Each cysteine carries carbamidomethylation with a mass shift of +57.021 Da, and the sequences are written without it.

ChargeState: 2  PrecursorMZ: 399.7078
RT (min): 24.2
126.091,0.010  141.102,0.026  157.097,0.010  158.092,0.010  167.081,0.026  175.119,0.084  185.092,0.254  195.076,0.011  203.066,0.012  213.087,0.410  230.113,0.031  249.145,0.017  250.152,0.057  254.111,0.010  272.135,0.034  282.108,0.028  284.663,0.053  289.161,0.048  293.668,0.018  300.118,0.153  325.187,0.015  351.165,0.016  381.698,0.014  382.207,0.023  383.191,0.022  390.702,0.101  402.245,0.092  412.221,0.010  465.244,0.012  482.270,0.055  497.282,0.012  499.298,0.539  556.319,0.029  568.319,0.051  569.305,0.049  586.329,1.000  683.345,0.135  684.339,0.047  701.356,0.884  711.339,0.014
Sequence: PDSPLNR, probability 99%
Modifications: none
Calculated monoisotopic mass: 797.4032 Da
Precursor error: -2.7 ppm
Explained intensity: 93%
Measured neutral mass: 797.401 Da
Order taken from the database: none
Fragment annotation: {"y1-NH3": 158.092, "y1": 175.119, "a2": 185.092, "b2-H2O": 195.076, "int(DS)": 203.066, "b2": 213.087, "y4^2": 250.152, "y2-NH3": 272.135, "b3-H2O": 282.108, "y5-H2O^2": 284.663, "y2": 289.161, "y5^2": 293.668, "b3": 300.118, "int(PLN)": 325.187, "precursor-H2O^2": 390.702, "y3": 402.245, "int(SPLN)": 412.221, "y4-NH3": 482.270, "y4": 499.298, "y5-H2O": 568.319, "y5-NH3": 569.305, "y5": 586.329, "y6-H2O": 683.345, "y6": 701.356}

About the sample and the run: The biological source of the sample is Homo sapiens. Enzyme used for proteolysis: trypsin. Tandem mass spectra were obtained by HCD.